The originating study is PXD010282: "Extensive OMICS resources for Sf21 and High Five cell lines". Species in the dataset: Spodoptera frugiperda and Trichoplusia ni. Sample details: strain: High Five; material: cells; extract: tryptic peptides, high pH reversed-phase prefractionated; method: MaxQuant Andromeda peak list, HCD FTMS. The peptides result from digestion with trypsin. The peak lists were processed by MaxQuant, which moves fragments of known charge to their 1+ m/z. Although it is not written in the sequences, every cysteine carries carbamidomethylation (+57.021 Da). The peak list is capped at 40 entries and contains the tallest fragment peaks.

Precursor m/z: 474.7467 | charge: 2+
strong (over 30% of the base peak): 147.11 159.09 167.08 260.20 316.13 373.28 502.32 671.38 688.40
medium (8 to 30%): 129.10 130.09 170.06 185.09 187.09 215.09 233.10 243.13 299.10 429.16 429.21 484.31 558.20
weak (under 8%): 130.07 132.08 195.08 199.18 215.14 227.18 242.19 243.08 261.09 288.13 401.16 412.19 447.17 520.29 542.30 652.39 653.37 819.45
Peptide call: EMWEIIK, 0.99
Calculated monoisotopic mass: 947.4786 Da | Mass error: +0.2 ppm | Share of listed intensity explained: 78% | Cleavages seen: 6 of 6 | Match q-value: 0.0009 | Precursor neutral mass: 947.479 Da | Stretches of unproven order: none
Fragment matches: {"688.40": "y5+", "159.09": "imm(W)", "316.13": "int WE", "502.32": "y4+", "260.20": "y2+", "147.11": "y1+", "671.38": "y5-NH3+", "373.28": "y3+", "429.21": "int WEI", "233.10": "a2+", "429.16": "b3-H2O+", "484.31": "y4-H2O+", "130.09": "y1-NH3+", "558.20": "b4-H2O+", "129.10": "y1-H2O+", "243.13": "int EI", "288.13": "int WE-CO", "819.45": "y6+", "243.08": "b2-H2O+", "199.18": "int II-CO", "447.17": "b3+", "215.14": "int EI-CO", "242.19": "y2-H2O+", "261.09": "b2+", "227.18": "int II", "542.30": "int WEII"}